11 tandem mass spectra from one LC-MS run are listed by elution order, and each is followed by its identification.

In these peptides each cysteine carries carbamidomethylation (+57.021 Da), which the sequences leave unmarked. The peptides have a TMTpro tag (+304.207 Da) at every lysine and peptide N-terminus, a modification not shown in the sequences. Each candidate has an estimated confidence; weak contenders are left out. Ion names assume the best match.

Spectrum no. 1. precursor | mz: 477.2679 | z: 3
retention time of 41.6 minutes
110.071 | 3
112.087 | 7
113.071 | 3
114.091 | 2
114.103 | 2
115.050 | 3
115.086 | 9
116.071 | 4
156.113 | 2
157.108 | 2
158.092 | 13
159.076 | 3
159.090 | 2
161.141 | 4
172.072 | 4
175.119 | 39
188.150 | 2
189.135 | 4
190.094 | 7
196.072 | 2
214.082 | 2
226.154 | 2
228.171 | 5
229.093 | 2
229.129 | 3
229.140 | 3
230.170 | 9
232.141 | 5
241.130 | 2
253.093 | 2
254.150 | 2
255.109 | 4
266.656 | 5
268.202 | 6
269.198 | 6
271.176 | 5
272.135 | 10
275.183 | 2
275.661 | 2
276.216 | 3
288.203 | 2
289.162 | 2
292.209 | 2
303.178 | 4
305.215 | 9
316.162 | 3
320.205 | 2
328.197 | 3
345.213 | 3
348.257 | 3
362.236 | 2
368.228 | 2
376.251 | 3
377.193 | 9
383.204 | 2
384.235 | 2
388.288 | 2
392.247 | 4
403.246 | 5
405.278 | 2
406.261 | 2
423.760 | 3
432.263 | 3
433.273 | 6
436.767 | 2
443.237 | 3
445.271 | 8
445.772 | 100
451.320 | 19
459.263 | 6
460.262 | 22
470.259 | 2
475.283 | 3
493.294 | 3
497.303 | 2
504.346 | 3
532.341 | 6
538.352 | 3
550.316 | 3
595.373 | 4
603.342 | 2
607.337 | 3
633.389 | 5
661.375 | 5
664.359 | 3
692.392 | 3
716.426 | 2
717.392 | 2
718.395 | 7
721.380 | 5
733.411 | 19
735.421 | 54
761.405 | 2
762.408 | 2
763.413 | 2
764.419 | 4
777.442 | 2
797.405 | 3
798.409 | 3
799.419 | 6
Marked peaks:
451.320 y1 +K
538.352 y2 +S
595.373 y3 +G
392.247 b1 +S
493.294 b2 +T
550.316 b3 +G
607.337 b4 +G
664.359 b5 +G
721.380 b6 +G
692.392 y4-NH3
475.283 b2-H2O
305.215 whole tag
Candidates: {"STGGGGNGSK": "90%"}
Mods: only the fixed ones
Intensity explained: 10%
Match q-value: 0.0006
Source protein: DnaJ homolog subfamily C member 2 (DNAJC2, Q99543)

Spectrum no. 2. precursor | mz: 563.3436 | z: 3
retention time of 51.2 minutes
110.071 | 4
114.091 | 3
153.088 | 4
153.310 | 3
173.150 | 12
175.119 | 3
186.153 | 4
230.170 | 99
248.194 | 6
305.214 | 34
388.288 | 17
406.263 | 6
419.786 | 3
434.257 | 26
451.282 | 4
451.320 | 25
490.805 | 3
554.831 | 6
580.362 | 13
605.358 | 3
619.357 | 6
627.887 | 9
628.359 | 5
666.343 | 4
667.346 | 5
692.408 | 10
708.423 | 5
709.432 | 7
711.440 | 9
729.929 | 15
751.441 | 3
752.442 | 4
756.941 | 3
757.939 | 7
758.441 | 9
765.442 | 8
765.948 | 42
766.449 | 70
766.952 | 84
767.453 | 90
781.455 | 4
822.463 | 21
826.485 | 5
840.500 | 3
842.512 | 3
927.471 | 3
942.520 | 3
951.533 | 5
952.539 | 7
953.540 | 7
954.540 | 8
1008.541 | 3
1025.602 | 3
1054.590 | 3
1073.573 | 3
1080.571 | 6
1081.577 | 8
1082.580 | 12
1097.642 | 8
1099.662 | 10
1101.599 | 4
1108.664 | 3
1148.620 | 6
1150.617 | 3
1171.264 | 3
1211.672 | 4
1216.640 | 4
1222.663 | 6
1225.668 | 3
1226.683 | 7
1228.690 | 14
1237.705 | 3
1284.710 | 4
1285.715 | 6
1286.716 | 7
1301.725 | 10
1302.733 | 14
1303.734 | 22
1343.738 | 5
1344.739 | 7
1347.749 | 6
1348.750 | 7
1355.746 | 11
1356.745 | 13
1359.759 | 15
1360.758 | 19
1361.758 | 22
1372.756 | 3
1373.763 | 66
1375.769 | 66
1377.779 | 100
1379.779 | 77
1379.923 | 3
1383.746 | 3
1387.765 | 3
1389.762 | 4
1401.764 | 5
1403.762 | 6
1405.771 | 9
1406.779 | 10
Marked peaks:
451.320 y1 +K
580.362 y2 +E
708.423 y3 +Q
765.442 y4 +G
822.463 y5 +G
627.887 y6^2 +K
434.257 b1 +E
490.805 b4^2 +KGG
1108.664 b5 +Q
554.831 b5^2
1237.705 b6 +E
619.357 b6^2
406.263 a1
305.214 whole tag
Candidates: {"EKGGQEK": "90%"}
Mods: only the fixed ones
Intensity explained: 12%
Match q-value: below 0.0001
Source protein: Nuclear autoantigenic sperm protein (NASP, P49321)

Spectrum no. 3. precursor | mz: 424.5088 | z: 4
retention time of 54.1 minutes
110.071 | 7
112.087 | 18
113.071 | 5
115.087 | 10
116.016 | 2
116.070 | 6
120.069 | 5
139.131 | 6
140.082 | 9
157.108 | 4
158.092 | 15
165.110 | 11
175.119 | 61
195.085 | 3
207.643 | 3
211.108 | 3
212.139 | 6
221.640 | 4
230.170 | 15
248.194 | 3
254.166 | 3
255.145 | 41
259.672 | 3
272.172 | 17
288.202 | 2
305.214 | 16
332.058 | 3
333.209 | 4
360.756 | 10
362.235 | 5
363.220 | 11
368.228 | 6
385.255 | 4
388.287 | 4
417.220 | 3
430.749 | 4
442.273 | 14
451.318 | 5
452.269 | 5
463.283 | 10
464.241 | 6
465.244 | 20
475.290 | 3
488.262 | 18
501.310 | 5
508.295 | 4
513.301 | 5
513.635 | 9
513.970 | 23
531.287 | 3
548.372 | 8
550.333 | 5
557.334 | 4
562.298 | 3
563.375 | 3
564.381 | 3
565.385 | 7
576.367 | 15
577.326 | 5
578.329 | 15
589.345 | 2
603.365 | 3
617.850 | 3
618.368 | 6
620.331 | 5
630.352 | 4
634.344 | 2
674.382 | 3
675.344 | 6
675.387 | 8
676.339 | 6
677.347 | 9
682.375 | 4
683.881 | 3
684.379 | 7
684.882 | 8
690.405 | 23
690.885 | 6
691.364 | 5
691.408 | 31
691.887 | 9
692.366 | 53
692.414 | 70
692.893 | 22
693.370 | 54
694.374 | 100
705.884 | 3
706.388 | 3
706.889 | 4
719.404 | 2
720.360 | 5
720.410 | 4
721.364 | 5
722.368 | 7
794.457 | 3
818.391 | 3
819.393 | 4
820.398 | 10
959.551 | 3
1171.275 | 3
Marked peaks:
175.119 y1 +R
360.756 y3^2 +LK
475.290 y5^2 +ND
589.345 y7^2 +EV
362.235 b1 +G
259.672 b2^2 +R
430.749 b5^2 +EVN
488.262 b6^2 +D
157.108 y1-H2O
158.092 y1-NH3
501.310 b2-NH3
630.352 b3-NH3
112.087 Imm-R-NH3
305.214 whole tag
Candidates: {"GREVNDLKR": "90%"}
Mods: only the fixed ones
Intensity explained: 16%
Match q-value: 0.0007
Source protein: DNA topoisomerase 2-beta (TOP2B, Q02880)

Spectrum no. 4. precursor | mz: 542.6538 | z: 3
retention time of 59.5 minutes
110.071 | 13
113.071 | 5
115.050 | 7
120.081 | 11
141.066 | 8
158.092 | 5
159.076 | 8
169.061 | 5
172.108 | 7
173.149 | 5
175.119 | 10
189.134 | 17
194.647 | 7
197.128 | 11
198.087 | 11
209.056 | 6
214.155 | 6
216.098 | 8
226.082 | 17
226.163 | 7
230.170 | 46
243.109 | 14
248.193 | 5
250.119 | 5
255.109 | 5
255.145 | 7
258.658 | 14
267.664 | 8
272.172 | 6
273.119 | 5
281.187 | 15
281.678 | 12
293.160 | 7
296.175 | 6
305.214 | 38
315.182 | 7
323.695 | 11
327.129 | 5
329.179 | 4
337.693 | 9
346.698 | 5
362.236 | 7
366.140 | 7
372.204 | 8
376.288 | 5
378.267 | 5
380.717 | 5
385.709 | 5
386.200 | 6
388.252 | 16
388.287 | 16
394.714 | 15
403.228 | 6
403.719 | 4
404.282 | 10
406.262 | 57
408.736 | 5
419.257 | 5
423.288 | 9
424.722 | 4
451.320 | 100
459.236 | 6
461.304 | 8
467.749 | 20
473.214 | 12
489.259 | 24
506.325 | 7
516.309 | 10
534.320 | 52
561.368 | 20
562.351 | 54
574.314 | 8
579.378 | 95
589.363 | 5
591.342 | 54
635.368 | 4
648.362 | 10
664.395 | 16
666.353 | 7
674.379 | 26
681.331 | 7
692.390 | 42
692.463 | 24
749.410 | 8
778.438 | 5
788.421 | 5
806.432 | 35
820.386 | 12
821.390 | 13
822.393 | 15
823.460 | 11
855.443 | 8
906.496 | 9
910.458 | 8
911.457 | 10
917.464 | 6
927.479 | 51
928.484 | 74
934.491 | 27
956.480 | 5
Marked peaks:
451.320 y1 +K
226.163 y1^2
579.378 y2 +Q
692.463 y3 +I
406.262 b1 +T
534.320 b2 +Q
591.342 b3 +G
692.390 b4 +T
806.432 b5 +N
934.491 b6 +Q
561.368 y2-H2O
562.351 y2-NH3
281.678 y2-NH3^2
516.309 b2-H2O
574.314 b3-NH3
674.379 b4-H2O
788.421 b5-H2O
917.464 b6-NH3
378.267 a1
506.325 a2
664.395 a4
778.438 a5
906.496 a6
141.066 int. GT-H2O
159.076 int. GT
198.087 int. TN-H2O
216.098 int. TN
243.109 int. NQ
255.109 int. GTN-H2O
273.119 int. GTN
305.214 whole tag
Candidates: {"TQGTNQIQK": "99%"}
Mods: only the fixed ones
Intensity explained: 51%
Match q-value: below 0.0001
Source protein: SURP and G-patch domain-containing protein 2 (SUGP2, Q8IX01)

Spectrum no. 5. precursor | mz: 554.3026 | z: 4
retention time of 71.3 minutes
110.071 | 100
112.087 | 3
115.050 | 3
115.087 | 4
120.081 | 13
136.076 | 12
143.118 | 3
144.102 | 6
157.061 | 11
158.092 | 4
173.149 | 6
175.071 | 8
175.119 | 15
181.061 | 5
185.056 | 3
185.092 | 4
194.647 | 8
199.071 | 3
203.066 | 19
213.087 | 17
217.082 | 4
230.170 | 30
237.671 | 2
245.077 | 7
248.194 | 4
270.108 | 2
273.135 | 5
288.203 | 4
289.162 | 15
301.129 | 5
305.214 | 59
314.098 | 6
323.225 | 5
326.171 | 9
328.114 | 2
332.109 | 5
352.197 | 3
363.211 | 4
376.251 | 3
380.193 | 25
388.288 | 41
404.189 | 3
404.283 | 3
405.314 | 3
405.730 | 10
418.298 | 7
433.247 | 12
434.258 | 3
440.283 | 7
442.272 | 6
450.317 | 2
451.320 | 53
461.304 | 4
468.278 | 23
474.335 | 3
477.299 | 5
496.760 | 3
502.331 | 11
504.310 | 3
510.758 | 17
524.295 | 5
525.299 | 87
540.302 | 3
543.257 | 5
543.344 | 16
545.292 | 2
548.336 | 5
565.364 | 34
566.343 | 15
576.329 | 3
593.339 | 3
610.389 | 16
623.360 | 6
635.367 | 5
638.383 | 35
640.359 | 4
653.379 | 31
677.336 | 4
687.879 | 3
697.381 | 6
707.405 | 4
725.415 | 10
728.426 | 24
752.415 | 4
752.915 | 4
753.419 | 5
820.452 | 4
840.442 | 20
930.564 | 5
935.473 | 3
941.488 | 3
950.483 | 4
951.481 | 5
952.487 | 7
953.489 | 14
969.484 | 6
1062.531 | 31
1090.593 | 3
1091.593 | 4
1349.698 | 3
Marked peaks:
451.320 y1 +K
566.343 y2 +D
653.379 y3 +S
543.344 y4^2 +K
623.360 y5^2 +C
687.879 y6^2 +E
468.278 b1 +Y
525.299 b2 +G
638.383 b3 +I
725.415 b4 +S
840.442 b5 +D
969.484 b6 +E
548.336 y2-H2O
635.367 y3-H2O
707.405 b4-H2O
951.481 b6-H2O
440.283 a1
610.389 a3
941.488 a6
314.098 int. SDE-H2O
332.109 int. SDE
136.076 Imm-Y
305.214 whole tag
Candidates: {"YGISDECKSDK": "99%"}
Mods: only the fixed ones
Intensity explained: 38%
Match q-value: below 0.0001
Source protein: Titin (TTN, Q8WZ42)

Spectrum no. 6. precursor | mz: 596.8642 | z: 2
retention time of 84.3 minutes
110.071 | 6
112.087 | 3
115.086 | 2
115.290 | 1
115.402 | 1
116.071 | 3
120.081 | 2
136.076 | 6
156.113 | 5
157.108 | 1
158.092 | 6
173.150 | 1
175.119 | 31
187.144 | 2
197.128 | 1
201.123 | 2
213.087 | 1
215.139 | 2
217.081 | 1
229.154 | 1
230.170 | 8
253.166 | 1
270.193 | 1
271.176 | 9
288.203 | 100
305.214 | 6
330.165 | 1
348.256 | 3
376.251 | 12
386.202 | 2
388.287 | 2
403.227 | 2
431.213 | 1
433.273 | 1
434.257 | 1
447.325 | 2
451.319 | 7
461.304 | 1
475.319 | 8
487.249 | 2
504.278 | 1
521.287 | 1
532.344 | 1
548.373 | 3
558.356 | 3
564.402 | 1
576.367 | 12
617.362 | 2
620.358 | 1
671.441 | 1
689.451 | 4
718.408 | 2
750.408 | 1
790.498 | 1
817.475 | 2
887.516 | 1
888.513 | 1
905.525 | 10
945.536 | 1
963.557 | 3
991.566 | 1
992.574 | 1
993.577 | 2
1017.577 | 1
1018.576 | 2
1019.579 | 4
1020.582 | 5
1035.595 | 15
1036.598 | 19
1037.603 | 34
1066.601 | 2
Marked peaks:
175.119 y1 +R
288.203 y2 +L
403.227 y3 +D
504.278 y4 +T
617.362 y5 +I
718.408 y6 +T
817.475 y7 +V
376.251 b1 +A
475.319 b2 +V
576.367 b3 +T
689.451 b4 +I
790.498 b5 +T
905.525 b6 +D
157.108 y1-H2O
158.092 y1-NH3
270.193 y2-H2O
271.176 y2-NH3
386.202 y3-NH3
487.249 y4-NH3
558.356 b3-H2O
671.441 b4-H2O
887.516 b6-H2O
348.256 a1
447.325 a2
548.373 a3
187.144 int. TI-CO
197.128 int. TI-H2O
201.123 int. VT
215.139 int. TI
217.081 int. TD
330.165 int. ITD
431.213 int. TITD
112.087 Imm-R-NH3
305.214 whole tag
Candidates: {"AVTITDLR": "99%"}
Mods: only the fixed ones
Intensity explained: 62%
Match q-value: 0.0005
Source protein: STAM-binding protein (STAMBP, O95630)

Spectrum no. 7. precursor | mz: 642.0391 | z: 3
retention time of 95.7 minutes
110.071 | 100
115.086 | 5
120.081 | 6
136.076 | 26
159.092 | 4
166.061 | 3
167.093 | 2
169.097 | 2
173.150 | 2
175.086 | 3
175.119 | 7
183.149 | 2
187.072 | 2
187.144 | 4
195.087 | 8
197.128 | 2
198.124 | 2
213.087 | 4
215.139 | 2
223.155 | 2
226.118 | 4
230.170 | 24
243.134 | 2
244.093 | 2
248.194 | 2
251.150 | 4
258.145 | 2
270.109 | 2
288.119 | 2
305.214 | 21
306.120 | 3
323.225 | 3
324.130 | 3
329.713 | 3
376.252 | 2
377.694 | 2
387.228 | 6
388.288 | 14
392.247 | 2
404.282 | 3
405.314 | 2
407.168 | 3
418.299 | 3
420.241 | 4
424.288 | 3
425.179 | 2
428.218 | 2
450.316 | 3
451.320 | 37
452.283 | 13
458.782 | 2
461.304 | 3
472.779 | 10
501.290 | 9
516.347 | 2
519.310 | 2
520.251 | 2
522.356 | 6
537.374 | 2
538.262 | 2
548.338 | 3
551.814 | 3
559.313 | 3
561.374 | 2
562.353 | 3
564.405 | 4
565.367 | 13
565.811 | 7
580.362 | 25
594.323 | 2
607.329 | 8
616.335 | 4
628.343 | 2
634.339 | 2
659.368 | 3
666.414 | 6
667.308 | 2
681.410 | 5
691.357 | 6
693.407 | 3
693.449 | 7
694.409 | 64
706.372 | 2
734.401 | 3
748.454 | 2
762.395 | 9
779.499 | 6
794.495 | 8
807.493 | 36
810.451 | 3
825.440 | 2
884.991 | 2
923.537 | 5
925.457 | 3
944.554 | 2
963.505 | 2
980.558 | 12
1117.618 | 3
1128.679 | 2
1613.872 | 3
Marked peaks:
451.320 y1 +K
580.362 y2 +E
693.449 y3 +I
794.495 y4 +T
923.537 y5 +E
980.558 y6 +G
1117.618 y7 +H
559.313 y7^2
452.283 b1 +F
565.367 b2 +L
694.409 b3 +E
807.493 b4 +I
944.554 b5 +H
472.779 b5^2
501.290 b6^2 +G
565.811 b7^2 +E
616.335 b8^2 +T
562.353 y2-H2O
607.329 b8-H2O^2
424.288 a1
537.374 a2
666.414 a3
779.499 a4
167.093 int. HG-CO
187.072 int. GE
187.144 int. TI-CO
195.087 int. HG
197.128 int. TI-H2O
215.139 int. TI
223.155 int. IH-CO
243.134 int. LE
251.150 int. IH
270.109 int. GET-H2O
288.119 int. GET
306.120 int. HGE-H2O
324.130 int. HGE
425.179 int. HGET
110.071 Imm-H
120.081 Imm-F
305.214 whole tag
Candidates: {"FLEIHGETIEK": "99%"}
Mods: only the fixed ones
Intensity explained: 66%
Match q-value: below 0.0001
Source protein: Ganglioside-induced differentiation-associated protein 2 (GDAP2, Q9NXN4)

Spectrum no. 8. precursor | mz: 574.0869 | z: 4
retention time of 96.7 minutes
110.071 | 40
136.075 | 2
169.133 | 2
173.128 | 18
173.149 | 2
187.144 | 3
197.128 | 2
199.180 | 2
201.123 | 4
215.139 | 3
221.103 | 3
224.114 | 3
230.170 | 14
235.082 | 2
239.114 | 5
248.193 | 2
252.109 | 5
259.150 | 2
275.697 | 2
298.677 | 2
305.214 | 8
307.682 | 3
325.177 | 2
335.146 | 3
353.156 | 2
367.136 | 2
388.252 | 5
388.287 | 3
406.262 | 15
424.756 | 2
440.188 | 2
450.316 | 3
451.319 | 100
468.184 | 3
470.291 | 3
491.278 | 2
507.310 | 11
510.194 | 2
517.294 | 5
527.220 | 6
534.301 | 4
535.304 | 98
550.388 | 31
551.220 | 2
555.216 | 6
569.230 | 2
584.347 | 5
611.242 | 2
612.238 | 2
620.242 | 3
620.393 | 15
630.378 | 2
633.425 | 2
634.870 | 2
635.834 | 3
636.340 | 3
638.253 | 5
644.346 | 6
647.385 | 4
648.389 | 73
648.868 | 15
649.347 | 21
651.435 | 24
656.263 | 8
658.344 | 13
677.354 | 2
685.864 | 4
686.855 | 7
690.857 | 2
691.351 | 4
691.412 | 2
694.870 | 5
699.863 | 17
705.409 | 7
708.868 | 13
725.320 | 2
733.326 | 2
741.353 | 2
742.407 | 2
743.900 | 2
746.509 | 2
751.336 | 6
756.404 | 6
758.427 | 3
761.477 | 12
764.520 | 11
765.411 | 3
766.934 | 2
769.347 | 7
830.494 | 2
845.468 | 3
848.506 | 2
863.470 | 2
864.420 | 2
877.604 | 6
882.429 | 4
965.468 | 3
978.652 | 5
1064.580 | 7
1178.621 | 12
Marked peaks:
451.319 y1 +K
550.388 y2 +V
275.697 y2^2
651.435 y3 +T
764.520 y4 +L
877.604 y5 +L
978.652 y6 +T
766.934 y11^2
406.262 b1 +T
535.304 b2 +E
648.389 b3 +I
761.477 b4 +I
848.506 b5 +S
1064.580 b7 +TD
1178.621 b8 +N
658.344 b9^2 +H
708.868 b10^2 +T
765.411 b11^2 +L
633.425 y3-H2O
746.509 y4-H2O
758.427 y11-NH3^2
517.294 b2-H2O
630.378 b3-H2O
830.494 b5-H2O
699.863 b10-H2O^2
756.404 b11-H2O^2
863.470 b13-H2O^2
507.310 a2
620.393 a3
173.128 int. IS-CO
187.144 int. TL-CO
197.128 int. TL-H2O
201.123 int. IS
215.139 int. TL
221.103 int. HT-H2O
224.114 int. NH-CO
239.114 int. HT
252.109 int. NH
335.146 int. NHT-H2O
353.156 int. NHT
367.136 int. DNH
468.184 int. TDNH
110.071 Imm-H
305.214 whole tag
Candidates: {"TEIISTDNHTLLTVK": "99%"}
Mods: only the fixed ones
Intensity explained: 73%
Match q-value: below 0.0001
Source protein: Titin (TTN, Q8WZ42)

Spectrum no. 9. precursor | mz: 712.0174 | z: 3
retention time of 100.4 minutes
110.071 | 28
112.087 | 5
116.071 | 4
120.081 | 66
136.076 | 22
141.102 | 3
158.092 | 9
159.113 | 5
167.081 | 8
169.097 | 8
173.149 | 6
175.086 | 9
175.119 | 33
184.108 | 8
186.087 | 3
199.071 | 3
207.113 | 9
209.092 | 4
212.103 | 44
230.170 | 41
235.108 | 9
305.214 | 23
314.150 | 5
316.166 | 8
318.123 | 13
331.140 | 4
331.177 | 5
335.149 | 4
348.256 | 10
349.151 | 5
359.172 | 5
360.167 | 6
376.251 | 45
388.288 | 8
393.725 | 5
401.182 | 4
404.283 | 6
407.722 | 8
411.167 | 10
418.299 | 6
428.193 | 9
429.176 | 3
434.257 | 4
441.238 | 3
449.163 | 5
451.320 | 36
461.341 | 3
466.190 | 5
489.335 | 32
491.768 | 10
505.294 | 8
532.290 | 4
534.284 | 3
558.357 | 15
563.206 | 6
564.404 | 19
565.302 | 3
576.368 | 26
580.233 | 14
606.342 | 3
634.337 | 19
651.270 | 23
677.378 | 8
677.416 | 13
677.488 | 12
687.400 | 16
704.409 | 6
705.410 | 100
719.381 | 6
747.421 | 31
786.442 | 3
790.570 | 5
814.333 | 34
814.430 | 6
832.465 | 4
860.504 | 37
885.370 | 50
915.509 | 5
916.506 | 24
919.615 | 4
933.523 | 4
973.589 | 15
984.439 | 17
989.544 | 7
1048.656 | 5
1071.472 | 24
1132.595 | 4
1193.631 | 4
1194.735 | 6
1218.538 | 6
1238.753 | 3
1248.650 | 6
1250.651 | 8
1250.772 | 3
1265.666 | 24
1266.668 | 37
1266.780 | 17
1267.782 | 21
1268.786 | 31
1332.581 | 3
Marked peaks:
175.119 y1 +R
335.149 y2 +C
466.190 y3 +M
580.233 y4 +N
651.270 y5 +A
814.333 y6 +Y
885.370 y7 +A
984.439 y8 +V
1071.472 y9 +S
1218.538 y10 +F
1332.581 y11 +N
376.251 b1 +A
489.335 b2 +I
576.368 b3 +S
705.410 b4 +E
916.506 b6 +PN
158.092 y1-NH3
318.123 y2-NH3
449.163 y3-NH3
563.206 y4-NH3
558.357 b3-H2O
687.400 b4-H2O
1132.595 b8-H2O
348.256 a1
461.341 a2
677.416 a4
184.108 int. PN-CO
186.087 int. AN
207.113 int. FS-CO
212.103 int. PN
235.108 int. FS
331.140 int. NFS-H2O
349.151 int. NFS
359.172 int. PNF
112.087 Imm-R-NH3
120.081 Imm-F
136.076 Imm-Y
305.214 whole tag
Candidates: {"AISEPNFSVAYANMCR": "99%"}
Mods: only the fixed ones
Intensity explained: 54%
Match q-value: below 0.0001
Source protein: Eukaryotic translation initiation factor 4 gamma 1 (EIF4G1, Q04637)

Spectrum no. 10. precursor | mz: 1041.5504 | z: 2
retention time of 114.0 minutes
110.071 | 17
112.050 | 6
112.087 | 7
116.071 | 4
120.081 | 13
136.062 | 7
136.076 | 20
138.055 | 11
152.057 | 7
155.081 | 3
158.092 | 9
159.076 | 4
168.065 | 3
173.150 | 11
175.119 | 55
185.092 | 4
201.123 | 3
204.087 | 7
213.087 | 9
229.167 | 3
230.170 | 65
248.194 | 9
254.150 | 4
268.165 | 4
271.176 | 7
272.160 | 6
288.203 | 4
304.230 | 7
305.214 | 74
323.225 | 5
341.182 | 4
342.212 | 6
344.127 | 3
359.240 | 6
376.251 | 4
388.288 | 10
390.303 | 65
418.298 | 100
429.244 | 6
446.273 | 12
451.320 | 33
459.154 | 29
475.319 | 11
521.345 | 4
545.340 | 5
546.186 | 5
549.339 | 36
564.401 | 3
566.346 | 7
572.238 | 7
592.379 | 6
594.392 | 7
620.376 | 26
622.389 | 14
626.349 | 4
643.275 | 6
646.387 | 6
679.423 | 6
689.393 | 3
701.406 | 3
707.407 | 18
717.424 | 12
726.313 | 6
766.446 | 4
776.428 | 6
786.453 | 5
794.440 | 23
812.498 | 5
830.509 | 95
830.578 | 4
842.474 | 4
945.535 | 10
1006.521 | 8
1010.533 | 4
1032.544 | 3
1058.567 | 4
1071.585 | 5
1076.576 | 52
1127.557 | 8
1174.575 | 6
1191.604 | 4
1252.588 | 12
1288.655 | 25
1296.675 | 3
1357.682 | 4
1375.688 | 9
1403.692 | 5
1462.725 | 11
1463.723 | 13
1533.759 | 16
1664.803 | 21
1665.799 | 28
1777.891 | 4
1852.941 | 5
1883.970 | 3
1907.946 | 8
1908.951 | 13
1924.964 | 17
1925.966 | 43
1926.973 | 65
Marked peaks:
175.119 y1 +R
288.203 y2 +L
359.240 y3 +A
446.273 y4 +S
545.340 y5 +V
646.387 y6 +T
717.424 y7 +A
830.509 y8 +L
945.535 y9 +D
1076.576 y10 +M
1191.604 y11 +D
1288.655 y12 +P
1375.688 y13 +S
1462.725 y14 +S
1533.759 y15 +A
1664.803 y16 +M
418.298 b1 +I
549.339 b2 +M
620.376 b3 +A
707.407 b4 +S
794.440 b5 +S
1006.521 b7 +PD
1252.588 b9 +MD
158.092 y1-NH3
271.176 y2-NH3
342.212 y3-NH3
429.244 y4-NH3
812.498 y8-H2O
1058.567 y10-H2O
1174.575 y11-NH3
1357.682 y13-H2O
689.393 b4-H2O
776.428 b5-H2O
390.303 a1
521.345 a2
592.379 a3
766.446 a5
1032.544 parent-H2O^2
159.076 int. AS
185.092 int. SP
201.123 int. TV
213.087 int. PD
254.150 int. ATV-H2O
272.160 int. ATV
344.127 int. PDM
459.154 int. PDMD
572.238 int. PDMDL
643.275 int. PDMDLA
112.087 Imm-R-NH3
305.214 whole tag
1463.723 y14 isotope
1665.799 y16 isotope
Candidates: {"IMASSPDMDLATVSALR": "99%"}
Mods: only the fixed ones
Intensity explained: 63%
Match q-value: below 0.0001
Source protein: Pyrroline-5-carboxylate reductase 1, mitochondrial (PYCR1, P32322)

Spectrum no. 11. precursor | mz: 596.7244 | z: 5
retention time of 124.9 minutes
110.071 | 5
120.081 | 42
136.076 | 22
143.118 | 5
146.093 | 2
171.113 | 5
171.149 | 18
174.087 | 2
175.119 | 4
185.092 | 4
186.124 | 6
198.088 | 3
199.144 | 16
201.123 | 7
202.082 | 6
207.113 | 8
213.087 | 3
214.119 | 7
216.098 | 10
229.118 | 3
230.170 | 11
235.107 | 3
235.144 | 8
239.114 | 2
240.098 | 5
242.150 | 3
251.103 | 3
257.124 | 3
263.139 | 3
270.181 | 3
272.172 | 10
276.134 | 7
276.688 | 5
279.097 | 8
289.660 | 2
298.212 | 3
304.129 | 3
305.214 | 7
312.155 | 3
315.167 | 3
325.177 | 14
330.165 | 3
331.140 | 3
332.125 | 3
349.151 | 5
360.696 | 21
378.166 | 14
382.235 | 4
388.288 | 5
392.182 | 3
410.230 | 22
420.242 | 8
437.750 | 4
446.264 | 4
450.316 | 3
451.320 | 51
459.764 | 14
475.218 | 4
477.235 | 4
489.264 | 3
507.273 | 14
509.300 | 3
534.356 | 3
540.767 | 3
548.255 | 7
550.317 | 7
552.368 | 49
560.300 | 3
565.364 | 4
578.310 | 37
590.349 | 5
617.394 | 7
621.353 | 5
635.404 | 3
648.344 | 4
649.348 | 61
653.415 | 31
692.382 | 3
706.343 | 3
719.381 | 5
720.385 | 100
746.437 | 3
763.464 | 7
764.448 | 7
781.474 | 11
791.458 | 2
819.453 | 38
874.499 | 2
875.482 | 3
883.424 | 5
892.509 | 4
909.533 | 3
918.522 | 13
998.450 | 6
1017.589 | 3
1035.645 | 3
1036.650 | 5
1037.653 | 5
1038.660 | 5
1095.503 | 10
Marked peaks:
451.320 y1 +K
552.368 y2 +T
276.688 y2^2
653.415 y3 +T
781.474 y4 +Q
909.533 y5 +Q
420.242 b1 +D
507.273 b2 +S
578.310 b3 +A
649.348 b4 +A
720.385 b5 +A
819.453 b6 +V
918.522 b7 +V
1017.589 b8 +V
534.356 y2-H2O
635.404 y3-H2O
763.464 y4-H2O
764.448 y4-NH3
382.235 y4-H2O^2
892.509 y5-NH3
446.264 y5-H2O^2
489.264 b2-H2O
560.300 b3-H2O
550.317 a3
621.353 a4
791.458 a6
143.118 int. AV-CO
171.113 int. AV
171.149 int. VV-CO
174.087 int. NS-CO
186.124 int. NV-CO
198.088 int. TN-H2O
199.144 int. VV
201.123 int. DI-CO
202.082 int. NS
207.113 int. SF-CO
214.119 int. NV
216.098 int. TN
229.118 int. DI
235.107 int. SF
235.144 int. VY-CO
242.150 int. AAV
251.103 int. YD-CO
257.124 int. QQ
263.139 int. VY
270.181 int. AVV
276.134 int. FQ
279.097 int. YD
298.212 int. VVV
312.155 int. DIT-H2O
315.167 int. TNV
330.165 int. DIT
331.140 int. NSF-H2O
349.151 int. NSF
378.166 int. VYD
392.182 int. YDI
477.235 int. VVYD
120.081 Imm-F
136.076 Imm-Y
305.214 whole tag
Candidates: {"DSAAAVVVYDITNVNSFQQTTK": "99%"}
Mods: only the fixed ones
Intensity explained: 76%
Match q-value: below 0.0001

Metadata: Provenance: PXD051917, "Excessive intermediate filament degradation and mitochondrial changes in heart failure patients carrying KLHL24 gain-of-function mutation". The sample was taken from Homo sapiens. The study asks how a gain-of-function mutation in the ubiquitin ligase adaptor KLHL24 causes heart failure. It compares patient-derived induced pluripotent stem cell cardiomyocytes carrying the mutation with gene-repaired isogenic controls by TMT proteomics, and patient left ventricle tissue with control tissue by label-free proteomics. The peptides result from digestion with trypsin. Recorded with HCD fragmentation (instrument: Orbitrap Exploris 480).